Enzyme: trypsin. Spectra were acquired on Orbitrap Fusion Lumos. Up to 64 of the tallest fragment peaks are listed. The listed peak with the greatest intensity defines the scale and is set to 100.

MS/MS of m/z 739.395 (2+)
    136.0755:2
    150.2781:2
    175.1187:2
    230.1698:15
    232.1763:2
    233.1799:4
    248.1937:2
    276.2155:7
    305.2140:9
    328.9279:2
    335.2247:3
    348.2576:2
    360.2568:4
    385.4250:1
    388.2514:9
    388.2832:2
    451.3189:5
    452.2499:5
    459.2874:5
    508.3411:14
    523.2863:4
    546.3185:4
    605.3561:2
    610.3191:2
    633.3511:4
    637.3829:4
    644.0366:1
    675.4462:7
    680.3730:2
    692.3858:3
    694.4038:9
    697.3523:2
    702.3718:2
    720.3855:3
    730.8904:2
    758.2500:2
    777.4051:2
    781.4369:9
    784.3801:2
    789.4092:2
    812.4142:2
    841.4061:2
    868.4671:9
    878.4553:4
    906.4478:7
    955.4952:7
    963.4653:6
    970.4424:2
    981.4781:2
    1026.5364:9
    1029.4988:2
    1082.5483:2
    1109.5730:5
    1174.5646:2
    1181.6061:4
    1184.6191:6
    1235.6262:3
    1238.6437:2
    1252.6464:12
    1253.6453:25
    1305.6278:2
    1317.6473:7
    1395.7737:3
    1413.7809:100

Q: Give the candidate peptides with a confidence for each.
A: [TMTpro]-M[Oxidation]ASSSGEGK[TMTpro]
Probability: 99%

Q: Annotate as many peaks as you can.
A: 305.2140 = cleaved tag; 451.3189 = y1; 452.2499 = b1; 459.2874 = b2-CH4SO; 508.3411 = y2; 523.2863 = b2; 546.3185 = b3-CH4SO; 610.3191 = b3; 633.3511 = b4-CH4SO; 637.3829 = y3; 694.4038 = y4; 697.3523 = b4; 720.3855 = b5-CH4SO; 777.4051 = b6-CH4SO; 781.4369 = y5; 784.3801 = b5; 841.4061 = b6; 868.4671 = y6; 906.4478 = b7-CH4SO; 955.4952 = y7; 963.4653 = b8-CH4SO; 970.4424 = b7; 1026.5364 = y8